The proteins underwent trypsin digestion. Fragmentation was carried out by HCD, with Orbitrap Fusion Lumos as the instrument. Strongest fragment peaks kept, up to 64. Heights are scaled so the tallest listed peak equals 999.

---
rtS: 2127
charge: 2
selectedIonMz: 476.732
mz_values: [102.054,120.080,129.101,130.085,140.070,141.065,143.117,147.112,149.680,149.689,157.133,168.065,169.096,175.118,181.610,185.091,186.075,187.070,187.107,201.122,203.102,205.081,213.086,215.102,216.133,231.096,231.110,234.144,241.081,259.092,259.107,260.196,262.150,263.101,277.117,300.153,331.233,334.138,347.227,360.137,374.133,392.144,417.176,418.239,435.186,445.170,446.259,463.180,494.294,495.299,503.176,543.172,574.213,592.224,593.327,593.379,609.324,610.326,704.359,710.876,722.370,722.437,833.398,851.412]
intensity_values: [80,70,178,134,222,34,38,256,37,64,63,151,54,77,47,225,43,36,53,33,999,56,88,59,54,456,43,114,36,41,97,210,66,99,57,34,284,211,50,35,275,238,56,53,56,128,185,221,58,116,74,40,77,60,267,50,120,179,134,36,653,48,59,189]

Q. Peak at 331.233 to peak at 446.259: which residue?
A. A difference of 115.026 is observed; it matches aspartate (D), residue mass 115.027.

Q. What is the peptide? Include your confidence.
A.
  TEEFDAIK (almost certain, 99%)

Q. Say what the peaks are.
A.
102.054	imm(E)
120.080	imm(F)
129.101	y1-H2O+
130.085	y1-NH3+
147.112	y1+
187.070	internal DA
203.102	a2+
213.086	b2-H2O+
231.096	b2+
241.081	internal EE-H2O
259.092	internal EE
259.107	internal EF-H2O
260.196	y2+
263.101	internal FD
277.117	internal EF
300.153	internal DAI
331.233	y3+
334.138	internal FDA
360.137	b3+
374.133	internal EFD-H2O
392.144	internal EFD
446.259	y4+
463.180	internal EFDA
593.327	y5+
704.359	y6-H2O+
722.370	y6+
833.398	y7-H2O+
851.412	y7+